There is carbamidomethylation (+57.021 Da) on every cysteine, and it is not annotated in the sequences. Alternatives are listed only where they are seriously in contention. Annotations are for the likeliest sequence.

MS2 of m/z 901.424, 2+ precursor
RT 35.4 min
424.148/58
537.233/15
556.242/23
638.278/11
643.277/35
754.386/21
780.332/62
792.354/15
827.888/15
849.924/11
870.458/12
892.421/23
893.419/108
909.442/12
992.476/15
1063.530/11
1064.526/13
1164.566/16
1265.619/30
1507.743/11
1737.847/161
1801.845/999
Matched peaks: b3 = 424.15; b4 = 537.23; y4 = 556.24; b5 = 638.28; y5 = 643.28; y13++ = 754.39; y6 = 780.33; b7-H2O = 792.35; y14++ = 827.89; p-H2O++ = 892.42; y7 = 893.42; b8 = 909.44; y8 = 992.48; y9 = 1063.53; y9 13C = 1064.53; y10 = 1164.57; y11 = 1265.62; y13 = 1507.74; p = 1801.85
Putative IDs: {"FM(+15.99)EITTAVIHSHEDR": "almost certain, 99%"}
Mods: oxidation on M2; Molecular formula: C77H120N22O26S; Theoretical neutral mass: 1800.8465 Da; Share of listed intensity explained: 89%; Bond coverage: 11 of 14

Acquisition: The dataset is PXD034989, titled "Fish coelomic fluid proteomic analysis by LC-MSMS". Digestion enzyme: trypsin. The mass spectrometer was timsTOF Pro.